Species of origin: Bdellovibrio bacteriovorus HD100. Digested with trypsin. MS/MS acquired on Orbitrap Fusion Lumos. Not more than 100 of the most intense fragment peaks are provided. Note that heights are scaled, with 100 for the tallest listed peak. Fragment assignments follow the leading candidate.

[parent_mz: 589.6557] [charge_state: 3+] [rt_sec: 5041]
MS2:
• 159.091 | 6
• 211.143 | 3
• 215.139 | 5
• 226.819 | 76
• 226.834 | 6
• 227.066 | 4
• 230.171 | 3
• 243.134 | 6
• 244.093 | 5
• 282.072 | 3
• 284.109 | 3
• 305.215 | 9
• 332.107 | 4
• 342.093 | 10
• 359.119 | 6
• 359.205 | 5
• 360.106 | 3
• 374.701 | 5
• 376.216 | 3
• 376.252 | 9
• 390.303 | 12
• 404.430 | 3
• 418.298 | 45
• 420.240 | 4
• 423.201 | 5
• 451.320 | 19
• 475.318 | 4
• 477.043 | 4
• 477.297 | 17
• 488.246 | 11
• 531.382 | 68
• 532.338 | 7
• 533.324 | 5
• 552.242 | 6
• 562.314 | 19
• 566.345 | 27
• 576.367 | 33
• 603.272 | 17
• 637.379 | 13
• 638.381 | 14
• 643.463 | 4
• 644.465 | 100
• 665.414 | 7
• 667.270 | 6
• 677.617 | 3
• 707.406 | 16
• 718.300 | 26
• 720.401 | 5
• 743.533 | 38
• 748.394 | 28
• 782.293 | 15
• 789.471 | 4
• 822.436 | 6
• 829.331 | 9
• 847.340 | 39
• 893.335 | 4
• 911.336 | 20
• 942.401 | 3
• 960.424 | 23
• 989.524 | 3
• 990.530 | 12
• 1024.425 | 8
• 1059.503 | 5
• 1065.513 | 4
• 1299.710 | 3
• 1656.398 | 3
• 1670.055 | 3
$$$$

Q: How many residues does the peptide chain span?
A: Peptide length = 12 residues.

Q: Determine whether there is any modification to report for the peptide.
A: Yes. Modification list: a TMTpro tag on the N-terminus and oxidation on M11.

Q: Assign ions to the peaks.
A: 423.201 (y3), 552.242 (y4), 667.270 (y5), 782.293 (y6), 911.336 (y7), 1024.425 (y8), 418.298 (b1), 531.382 (b2), 644.465 (b3), 743.533 (b4), 359.205 (y3-CH4SO), 488.246 (y4-CH4SO), 603.272 (y5-CH4SO), 718.300 (y6-CH4SO), 847.340 (y7-CH4SO), 893.335 (y7-H2O), 960.424 (y8-CH4SO), 390.303 (a1), 305.215 (tag ion)

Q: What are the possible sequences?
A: (tmtpro)-IILVIEDDETM(ox)R (prob. 99%)

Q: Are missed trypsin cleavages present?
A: No missed cleavages.